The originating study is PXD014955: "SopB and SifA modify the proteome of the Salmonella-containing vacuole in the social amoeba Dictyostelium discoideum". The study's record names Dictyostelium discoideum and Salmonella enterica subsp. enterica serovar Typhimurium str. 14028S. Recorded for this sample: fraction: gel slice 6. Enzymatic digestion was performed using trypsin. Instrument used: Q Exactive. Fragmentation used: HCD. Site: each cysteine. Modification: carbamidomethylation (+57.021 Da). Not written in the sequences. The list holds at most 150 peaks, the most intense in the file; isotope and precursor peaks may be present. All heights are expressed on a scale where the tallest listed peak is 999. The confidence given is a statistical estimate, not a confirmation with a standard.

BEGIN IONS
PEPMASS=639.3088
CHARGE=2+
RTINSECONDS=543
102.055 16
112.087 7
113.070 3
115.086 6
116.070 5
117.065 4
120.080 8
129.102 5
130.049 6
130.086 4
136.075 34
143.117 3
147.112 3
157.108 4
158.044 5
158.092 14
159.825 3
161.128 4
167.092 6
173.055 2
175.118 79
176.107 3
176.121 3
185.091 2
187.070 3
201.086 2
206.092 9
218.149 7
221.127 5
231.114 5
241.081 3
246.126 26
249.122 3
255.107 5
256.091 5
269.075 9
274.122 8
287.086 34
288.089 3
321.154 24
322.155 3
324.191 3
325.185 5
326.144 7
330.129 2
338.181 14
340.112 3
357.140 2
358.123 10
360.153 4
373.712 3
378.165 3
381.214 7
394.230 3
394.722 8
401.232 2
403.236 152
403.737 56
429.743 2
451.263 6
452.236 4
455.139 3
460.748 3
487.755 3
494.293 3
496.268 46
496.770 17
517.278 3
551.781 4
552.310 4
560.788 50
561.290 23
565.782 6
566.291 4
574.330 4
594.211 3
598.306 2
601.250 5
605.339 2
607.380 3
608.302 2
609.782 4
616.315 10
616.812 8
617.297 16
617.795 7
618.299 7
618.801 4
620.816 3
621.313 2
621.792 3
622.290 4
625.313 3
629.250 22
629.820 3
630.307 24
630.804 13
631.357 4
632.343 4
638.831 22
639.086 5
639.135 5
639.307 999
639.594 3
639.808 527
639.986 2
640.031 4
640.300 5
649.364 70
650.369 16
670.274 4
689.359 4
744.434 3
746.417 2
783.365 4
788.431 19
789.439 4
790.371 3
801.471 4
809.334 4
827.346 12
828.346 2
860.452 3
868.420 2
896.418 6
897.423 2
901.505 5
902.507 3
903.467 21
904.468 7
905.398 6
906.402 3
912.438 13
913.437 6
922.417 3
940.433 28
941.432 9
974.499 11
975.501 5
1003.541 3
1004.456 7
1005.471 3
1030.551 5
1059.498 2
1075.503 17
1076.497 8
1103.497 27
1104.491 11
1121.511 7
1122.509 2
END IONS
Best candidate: [+27.9949]-EEADRPTIYR, probability 0.85; or something else, probability 0.15
Calculated mass: 1276.6048 Da; Explained intensity: 86%; Protein's organism: Dictyostelium discoideum
Labelled peaks: 102.055 imm E; 112.087 imm R-NH3; 130.049 a_1; 136.075 imm Y; 157.108 y_1-H2O; 158.044 b_1; 158.092 y_1-NH3; 175.118 y_1; 176.121 y_1 iso1; 187.070 int AD; 201.086 int EA; 269.075 b_2-H2O; 287.086 b_2; 288.089 b_2 iso1; 321.154 y_2-NH3; 322.155 y_2-NH3 iso1; 325.185 y_5²⁺; 330.129 a_3; 338.181 y_2; 340.112 b_3-H2O; 358.123 b_3; 394.230 y_6-H2O²⁺; 394.722 y_6-NH3²⁺; 403.236 y_6²⁺; 403.737 y_6²⁺ iso1; 451.263 y_3; 452.236 y_7-NH3²⁺; 455.139 b_4-H2O; 460.748 y_7²⁺; 487.755 y_8-NH3²⁺; 496.268 y_8²⁺; 496.770 y_8²⁺ iso1; 551.781 y_9-H2O²⁺; 552.310 y_4; 560.788 y_9²⁺; 561.290 y_9²⁺ iso1; 629.250 b_5; 630.307 prec-H2O²⁺; 630.804 prec-H2O²⁺ iso1; 631.357 y_5-H2O; 632.343 y_5-NH3; 639.307 prec²⁺; 639.808 prec²⁺ iso1; 649.364 y_5; 650.369 y_5 iso1; 788.431 y_6-NH3; 789.439 y_6-NH3 iso1; 809.334 b_7-H2O; 827.346 b_7; 828.346 b_7 iso1; 903.467 y_7-NH3; 904.468 y_7-NH3 iso1; 912.438 a_8; 913.437 a_8 iso1; 922.417 b_8-H2O; 940.433 b_8; 941.432 b_8 iso1; 974.499 y_8-NH3; 975.501 y_8-NH3 iso1; 1075.503 a_9; 1103.497 b_9; 1104.491 b_9 iso1